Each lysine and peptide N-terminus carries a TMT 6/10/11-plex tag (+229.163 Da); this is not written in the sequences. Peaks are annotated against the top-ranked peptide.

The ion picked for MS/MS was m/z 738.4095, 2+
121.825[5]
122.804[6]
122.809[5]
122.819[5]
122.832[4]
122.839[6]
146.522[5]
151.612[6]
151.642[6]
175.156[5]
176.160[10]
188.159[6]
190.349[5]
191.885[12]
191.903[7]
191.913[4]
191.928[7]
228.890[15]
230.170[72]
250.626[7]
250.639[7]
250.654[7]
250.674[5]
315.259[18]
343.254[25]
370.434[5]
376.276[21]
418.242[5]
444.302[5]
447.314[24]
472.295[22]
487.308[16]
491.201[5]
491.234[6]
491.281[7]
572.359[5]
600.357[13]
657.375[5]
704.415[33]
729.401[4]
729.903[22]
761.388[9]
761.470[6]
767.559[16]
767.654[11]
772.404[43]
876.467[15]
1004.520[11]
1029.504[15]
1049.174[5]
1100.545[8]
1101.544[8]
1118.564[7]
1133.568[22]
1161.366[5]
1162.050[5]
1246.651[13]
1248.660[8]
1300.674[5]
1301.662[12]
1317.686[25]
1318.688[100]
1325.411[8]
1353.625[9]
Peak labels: 376.276: y1, 447.314: y2, 704.415: y4, 876.467: y6, 1004.520: y7, 1133.568: y8, 343.254: b1, 472.295: b2, 600.357: b3, 657.375: b4, 772.404: b5, 1029.504: b7, 1100.545: b8, 315.259: a1, 444.302: a2, 572.359: a3, 729.401: precursor-18^2, 729.903: precursor-17^2, 230.170: intact tag, 1101.544: b8+i
Ranking:
1. IEQGDQEAK (confident, 99%)
PTMs: only the fixed ones
Bonds covered: 7 of 8
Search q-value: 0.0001
Precursor neutral mass: 1474.804 Da

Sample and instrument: Sample: Lacticaseibacillus rhamnosus. Conditions of this sample: strain: BS-Pro-8 (KCTC 15876BP); material: bacterial vesicles (extracellular vesicles and cell-derived vesicles, pooled); method: TMT 6-plex, nano-LC C18, Orbitrap Exploris 480; tmt channels: extracellular vesicles and cell-derived vesicles. Enzyme used for proteolysis: trypsin. Fragmentation was done with HCD.